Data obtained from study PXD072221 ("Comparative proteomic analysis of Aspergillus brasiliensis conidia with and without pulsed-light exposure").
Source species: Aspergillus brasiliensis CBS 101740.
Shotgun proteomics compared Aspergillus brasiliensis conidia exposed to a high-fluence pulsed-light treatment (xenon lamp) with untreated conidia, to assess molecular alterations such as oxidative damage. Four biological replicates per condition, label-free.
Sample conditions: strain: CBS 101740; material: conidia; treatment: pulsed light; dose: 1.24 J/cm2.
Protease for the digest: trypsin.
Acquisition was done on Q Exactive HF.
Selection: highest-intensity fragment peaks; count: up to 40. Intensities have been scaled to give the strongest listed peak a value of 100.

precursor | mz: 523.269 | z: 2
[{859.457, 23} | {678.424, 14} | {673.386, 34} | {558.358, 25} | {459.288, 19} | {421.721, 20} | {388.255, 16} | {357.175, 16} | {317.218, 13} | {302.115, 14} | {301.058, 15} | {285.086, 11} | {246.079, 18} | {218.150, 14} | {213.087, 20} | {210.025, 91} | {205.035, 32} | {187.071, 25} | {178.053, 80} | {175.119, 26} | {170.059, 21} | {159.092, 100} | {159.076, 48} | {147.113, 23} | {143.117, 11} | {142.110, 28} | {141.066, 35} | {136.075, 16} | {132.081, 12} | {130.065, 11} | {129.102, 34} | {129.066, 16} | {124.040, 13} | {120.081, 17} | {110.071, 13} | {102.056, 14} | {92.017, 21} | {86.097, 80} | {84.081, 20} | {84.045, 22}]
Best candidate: GEWDVAAVAK
Conf.: 99%
PTMs: none
Chemical formula: C47H72N12O15
Calculated mass: 1044.5240 Da
Matched intensity: 43%
Bond coverage: 8 of 9
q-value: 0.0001
Taxon: Aspergillus brasiliensis
Residues whose order the peaks leave open: G1-E2
Fragment assignments: 159.092 = imm(W), 159.076 = a2, 129.102 = y1-H2O, 673.386 = y7, 187.071 = b2, 558.358 = y6, 147.113 = y1, 859.457 = y8, 84.045 = imm(E-H2O), 84.081 = imm(K-NH3), 421.721 = y8-NH3++, 459.288 = y5, 357.175 = int. DVAA, 388.255 = y4, 102.056 = imm(E), 218.150 = y2, 317.218 = y3